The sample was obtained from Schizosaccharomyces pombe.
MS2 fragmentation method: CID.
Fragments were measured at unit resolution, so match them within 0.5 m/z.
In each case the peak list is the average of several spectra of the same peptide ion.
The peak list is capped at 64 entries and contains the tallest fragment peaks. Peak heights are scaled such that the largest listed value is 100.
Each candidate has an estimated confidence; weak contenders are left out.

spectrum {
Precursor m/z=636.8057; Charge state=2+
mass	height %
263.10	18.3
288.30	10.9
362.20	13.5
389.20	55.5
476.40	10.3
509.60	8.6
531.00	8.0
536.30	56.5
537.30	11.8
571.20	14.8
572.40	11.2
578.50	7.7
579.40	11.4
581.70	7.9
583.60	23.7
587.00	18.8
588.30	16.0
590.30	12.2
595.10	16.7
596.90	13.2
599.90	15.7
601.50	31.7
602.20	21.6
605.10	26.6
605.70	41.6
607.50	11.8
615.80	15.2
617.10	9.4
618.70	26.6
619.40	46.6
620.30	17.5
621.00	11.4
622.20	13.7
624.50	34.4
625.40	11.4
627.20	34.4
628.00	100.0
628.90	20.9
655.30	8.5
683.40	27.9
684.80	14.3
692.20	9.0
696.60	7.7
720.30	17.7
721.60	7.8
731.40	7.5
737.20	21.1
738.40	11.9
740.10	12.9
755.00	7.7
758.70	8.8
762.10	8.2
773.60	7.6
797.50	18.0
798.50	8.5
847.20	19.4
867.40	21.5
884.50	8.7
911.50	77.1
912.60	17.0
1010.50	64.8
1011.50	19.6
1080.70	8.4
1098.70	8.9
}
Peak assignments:
288.30  y2 +LR
389.20  y3 +T
536.30  y4 +F
683.40  y5 +F
797.50  y6 +N
911.50  y7 +N
1010.50  y8 +V
579.40  y9^2+ +M[Oxidation]
263.10  b2 +DM[Oxidation]
362.20  b3 +V
590.30  b5 +NN
737.20  b6 +F
884.50  b7 +F
720.30  b6-17
867.40  b7-17
628.00  prec-18^2+
537.30  y4 isotope
798.50  y6 isotope
912.60  y7 isotope
1011.50  y8 isotope
Sequences that fit: {"DM[Oxidation]VNNFFTLR": "99%"}
Formula: C56H85N15O17S
Calculated monoisotopic mass: 1271.5969 Da
Protein: Probable glucose-6-phosphate 1-dehydrogenase C7.13c (SPAC3C7.13c, O14137)
Position in protein: 179-188
Species: Schizosaccharomyces pombe